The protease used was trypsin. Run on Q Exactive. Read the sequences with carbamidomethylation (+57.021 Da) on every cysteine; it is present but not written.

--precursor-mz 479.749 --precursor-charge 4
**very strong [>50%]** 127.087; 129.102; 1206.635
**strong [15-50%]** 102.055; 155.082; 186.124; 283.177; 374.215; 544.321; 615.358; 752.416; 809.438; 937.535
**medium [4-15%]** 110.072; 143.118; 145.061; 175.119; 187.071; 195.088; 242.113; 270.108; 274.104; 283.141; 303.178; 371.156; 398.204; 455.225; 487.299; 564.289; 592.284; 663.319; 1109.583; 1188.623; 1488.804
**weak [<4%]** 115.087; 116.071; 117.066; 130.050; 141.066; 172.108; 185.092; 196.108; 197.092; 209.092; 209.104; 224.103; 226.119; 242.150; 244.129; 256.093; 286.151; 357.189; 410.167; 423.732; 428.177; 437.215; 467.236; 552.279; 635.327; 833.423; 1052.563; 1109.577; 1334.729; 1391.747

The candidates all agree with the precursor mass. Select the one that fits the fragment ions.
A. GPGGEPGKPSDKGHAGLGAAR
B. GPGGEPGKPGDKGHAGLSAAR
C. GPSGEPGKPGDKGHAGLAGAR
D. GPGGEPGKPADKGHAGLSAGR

Choose C, GPSGEPGKPGDKGHAGLAGAR. Counting the matched b and y ions gives 10 for A, 3 for B, 18 for C and 3 for D.

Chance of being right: 0.99
Fragment ions: 102.055 [E immonium]; 110.072 [H immonium]; 117.066 [SG-CO internal]; 127.087 [a2+]; 145.061 [SG internal]; 155.082 [b2+]; 175.119 [y1+]; 185.092 [PS internal]; 186.124 [GK internal]; 187.071 [GE internal]; 195.088 [GH internal]; 209.104 [HA internal]; 224.103 [b3-H2O+]; 242.113 [b3+]; 242.150 [AGL internal]; 244.129 [DK internal]; 256.093 [SGE-H2O internal]; 270.108 [PGD internal]; 274.104 [SGE internal]; 283.177 [PGK internal]; 286.151 [y3-NH3+]; 303.178 [y3+]; 357.189 [y4-NH3+]; 371.156 [PSGE internal]; 374.215 [y4+]; 398.204 [KPGD internal]; 410.167 [b5-H2O+]; 428.177 [b5+]; 455.225 [PGDKG internal]; 487.299 [y5+]; 544.321 [y6+]; 552.279 [PGKPGD internal]; 592.284 [PGDKGH internal]; 615.358 [y7+]; 752.416 [y8+]; 809.438 [y9+]; 937.535 [y10+]; 1052.563 [y11+]; 1109.583 [y12+]; 1188.623 [y13-H2O+]; 1206.635 [y13+]; 1334.729 [y14+]; 1391.747 [y15+]; 1488.804 [y16+]